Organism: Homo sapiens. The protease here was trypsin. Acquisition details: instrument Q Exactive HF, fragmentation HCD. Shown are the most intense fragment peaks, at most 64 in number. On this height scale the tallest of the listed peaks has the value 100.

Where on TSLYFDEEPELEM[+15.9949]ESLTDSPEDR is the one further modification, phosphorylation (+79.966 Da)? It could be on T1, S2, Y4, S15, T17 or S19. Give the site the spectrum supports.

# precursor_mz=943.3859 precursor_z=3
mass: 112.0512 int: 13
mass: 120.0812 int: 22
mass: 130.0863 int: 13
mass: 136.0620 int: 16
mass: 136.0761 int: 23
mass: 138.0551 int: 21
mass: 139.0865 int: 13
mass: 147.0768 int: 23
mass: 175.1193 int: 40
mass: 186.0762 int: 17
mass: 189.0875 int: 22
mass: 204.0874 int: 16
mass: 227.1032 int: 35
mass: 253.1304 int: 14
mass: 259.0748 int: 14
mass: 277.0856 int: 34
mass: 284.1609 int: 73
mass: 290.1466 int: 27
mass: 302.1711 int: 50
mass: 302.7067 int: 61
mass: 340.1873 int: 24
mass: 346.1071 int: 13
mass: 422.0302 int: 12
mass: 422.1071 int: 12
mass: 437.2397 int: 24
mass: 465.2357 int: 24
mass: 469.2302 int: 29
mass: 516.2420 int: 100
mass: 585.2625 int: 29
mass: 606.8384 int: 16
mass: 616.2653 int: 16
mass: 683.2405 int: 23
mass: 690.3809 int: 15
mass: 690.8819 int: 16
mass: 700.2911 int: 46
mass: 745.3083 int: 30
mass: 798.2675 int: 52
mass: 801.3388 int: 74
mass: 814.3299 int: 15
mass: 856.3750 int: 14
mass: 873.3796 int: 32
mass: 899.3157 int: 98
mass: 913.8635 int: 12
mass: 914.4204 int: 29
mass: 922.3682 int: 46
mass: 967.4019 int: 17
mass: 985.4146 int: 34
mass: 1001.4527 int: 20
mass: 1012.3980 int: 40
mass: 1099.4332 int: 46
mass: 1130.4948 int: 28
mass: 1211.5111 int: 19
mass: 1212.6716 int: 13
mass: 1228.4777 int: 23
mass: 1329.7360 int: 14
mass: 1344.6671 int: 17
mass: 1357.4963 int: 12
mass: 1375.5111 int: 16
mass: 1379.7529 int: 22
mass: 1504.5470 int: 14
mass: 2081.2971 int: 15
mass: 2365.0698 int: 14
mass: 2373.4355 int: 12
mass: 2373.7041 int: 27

Localization to S19 is in line with y(5)+ at 683.2405 and y(6)+ at 798.2675; localization to T17 is not. S19 accounts for y(6)+ at 798.2675, y(7)+ at 899.3157 and y(8)+ at 1012.3980, which S15 cannot do. For y(6)+ at 798.2675, y(7)+ at 899.3157 and y(9)+ at 1099.4332, S19 gives a match and placement on Y4 gives none. The peptide is TSLYFDEEPELEM[+15.9949]ESLTDS[+79.9663]PEDR, with the modification on S19.

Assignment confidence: near certain, 99%
Peaks accounted for: immonium F at 120.0812, immonium Y at 136.0761, y(1)+ at 175.1193, b(2)+ at 189.0875, int(EP) at 227.1032, int(EM[+15.9949]-H2O) at 259.0748, int(EM[+15.9949]) at 277.0856, b(3)-H2O+ at 284.1609, y(2)+ at 290.1466, b(3)+ at 302.1711, int(PEL) at 340.1873, a(4)+ at 437.2397, b(4)+ at 465.2357, int(EPEL) at 469.2302, y(4)+ at 516.2420, y(5)-H3PO4+ at 585.2625, int(PELEM[+15.9949]) at 616.2653, y(5)+ at 683.2405, y(6)-H3PO4+ at 700.2911, int(PELEM[+15.9949]E) at 745.3083, y(6)+ at 798.2675, y(7)-H3PO4+ at 801.3388, b(7)+ at 856.3750, y(15)-H3PO4++ at 873.3796, y(7)+ at 899.3157, y(15)-NH3++ at 913.8635, y(8)-H3PO4+ at 914.4204, y(15)++ at 922.3682, b(8)-H2O+ at 967.4019, b(8)+ at 985.4146, y(9)-H3PO4+ at 1001.4527, y(8)+ at 1012.3980, y(9)+ at 1099.4332, y(10)-H3PO4+ at 1130.4948, b(10)+ at 1211.5111, y(10)+ at 1228.4777, y(11)-H2O+ at 1357.4963, y(11)+ at 1375.5111, y(12)+ at 1504.5470